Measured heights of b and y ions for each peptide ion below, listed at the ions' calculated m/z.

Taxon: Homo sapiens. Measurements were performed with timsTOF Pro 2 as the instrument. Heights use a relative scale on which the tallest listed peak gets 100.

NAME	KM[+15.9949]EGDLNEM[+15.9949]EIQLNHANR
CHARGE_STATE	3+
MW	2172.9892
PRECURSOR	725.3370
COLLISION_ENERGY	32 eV
 ProductMz        int assignment
================================
   360.199         65         y3
   405.180         89         b3
   483.267         58      y8 2+
   497.258         72         y4
   547.789         71      y9 2+
   605.242         91     b10 2+
   611.301         83         y5
   621.306         80     y10 2+
   690.313         58         b6
   724.385         69         y6
   725.813         48     b12 2+
   742.849         38     y12 2+
   799.391         68     y13 2+
   804.356         58         b7
   852.443         58         y7
   933.398        100         b8
   949.937         38     y16 2+
   965.528         25         y8
  1023.454         64     y17 2+
  1080.434         60         b9
$$$$

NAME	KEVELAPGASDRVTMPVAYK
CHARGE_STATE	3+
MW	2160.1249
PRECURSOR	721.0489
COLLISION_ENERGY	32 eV
 ProductMz        int assignment
================================
   310.176         55         y2
   357.213         36         b3
   486.256         51         b4
   532.800         69      y9 2+
   577.334         41         y5
   599.340        100         b5
   670.377         10         b6
   746.385         43     y14 2+
   781.903         41     y15 2+
   792.906         19     b15 2+
   838.445         68     y16 2+
   902.967         51     y17 2+
   908.491         32         y8
   926.485         58     b18 2+
   952.501         64     y18 2+
  1017.022         69     y19 2+
$$$$

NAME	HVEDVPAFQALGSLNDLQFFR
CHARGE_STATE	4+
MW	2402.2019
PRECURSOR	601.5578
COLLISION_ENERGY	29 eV
 ProductMz        int assignment
================================
   322.187         34         y2
   339.166         26      b6 2+
   374.685         55      b7 2+
   448.219         24      b8 2+
   469.256         57         y3
   470.238         14      y7 2+
   481.204         29         b4
   512.248         30      b9 2+
   547.767         44     b10 2+
   570.296         14      y9 2+
   580.273         40         b5
   597.314        100         y4
   655.349         75     y11 2+
   710.398         60         y5
   748.362         68         b7
   825.425         38         y6
   847.413         73     b16 2+
   895.431         28         b8
   912.476         38     y16 2+
   939.468          9         y7
  1023.489         56         b9
  1052.552         24         y8
  1094.526         30        b10
  1196.606         35        y10
$$$$

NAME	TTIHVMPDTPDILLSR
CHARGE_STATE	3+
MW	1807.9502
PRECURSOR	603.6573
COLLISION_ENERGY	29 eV
 ProductMz        int assignment
================================
   262.151         14         y2
   375.235         62         y3
   390.707         53      b7 2+
   407.245        100      y7 2+
   453.246         37         b4
   457.769         36      y8 2+
   488.319         59         y4
   498.745         69      b9 2+
   552.314         31         b5
   563.809         33     y10 2+
   601.403         26         y5
   683.354         25         b6
   716.430         41         y6
   717.869         31     b13 2+
   780.407          5         b7
   813.483         70         y7
   895.434         58         b8
   914.531         14         y8
   996.482         26         b9
  1126.610         45        y10
  1208.562         30        b11
  1257.651         20        y11
  1321.646         14        b12
$$$$

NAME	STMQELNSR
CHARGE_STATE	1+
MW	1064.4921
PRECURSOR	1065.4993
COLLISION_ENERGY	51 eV
 ProductMz        int assignment
================================
   489.278         74         y4
   577.229         51         b5
   690.313         55         b6
   804.356         77         b7
   877.420        100         y7
   891.388         12         b8
   978.467         76         y8
$$$$